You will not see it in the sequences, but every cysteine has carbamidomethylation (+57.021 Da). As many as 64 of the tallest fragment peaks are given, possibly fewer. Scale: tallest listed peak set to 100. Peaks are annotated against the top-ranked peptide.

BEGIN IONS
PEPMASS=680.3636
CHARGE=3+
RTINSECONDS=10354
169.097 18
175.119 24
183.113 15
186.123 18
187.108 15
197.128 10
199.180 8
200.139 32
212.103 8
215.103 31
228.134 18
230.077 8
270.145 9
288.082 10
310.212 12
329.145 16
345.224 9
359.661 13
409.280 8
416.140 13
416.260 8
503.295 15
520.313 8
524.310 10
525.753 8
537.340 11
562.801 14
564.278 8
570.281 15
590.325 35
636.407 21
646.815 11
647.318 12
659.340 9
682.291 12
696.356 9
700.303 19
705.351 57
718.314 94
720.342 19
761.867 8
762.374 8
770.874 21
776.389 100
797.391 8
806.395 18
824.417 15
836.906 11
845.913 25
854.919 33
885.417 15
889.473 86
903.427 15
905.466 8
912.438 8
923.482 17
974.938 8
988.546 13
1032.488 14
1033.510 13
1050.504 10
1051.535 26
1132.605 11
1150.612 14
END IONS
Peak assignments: 175.119: y1 +R, 345.224: y3 +VA, 416.260: y4 +A, 503.295: y5 +S, 590.325: y6 +S, 705.351: y7 +D, 776.389: y8 +A, 889.473: y9 +I, 988.546: y10 +V, 228.134: b2 +QV, 537.340: b5 +PVL, 636.407: b6 +V, 923.482: b9 +DGD, 1051.535: b10 +Q, 1150.612: b11 +V, 520.313: b5-NH3, 905.466: b9-H2O, 1132.605: b11-H2O, 200.139: a2, 187.108: internal VD-CO, 197.128: internal VP, 215.103: internal VD, 288.082: internal DGD, 310.212: internal PVL, 409.280: internal VPVL, 416.140: internal DGDQ, 524.310: internal PVLVD
Best candidate: QVPVLVDGDQVIADSSAVAR (very strong, 99%)
Elemental formula: C87H147N25O31
Explained intensity: 52%
Cleavages seen: 13 of 19
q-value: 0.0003

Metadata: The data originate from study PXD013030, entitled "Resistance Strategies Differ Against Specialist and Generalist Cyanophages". Conditions of this sample: organism: Synechococcus; treatment: cyanophage infection. For digestion, trypsin was used. Acquisition details: instrument Q Exactive, fragmentation HCD.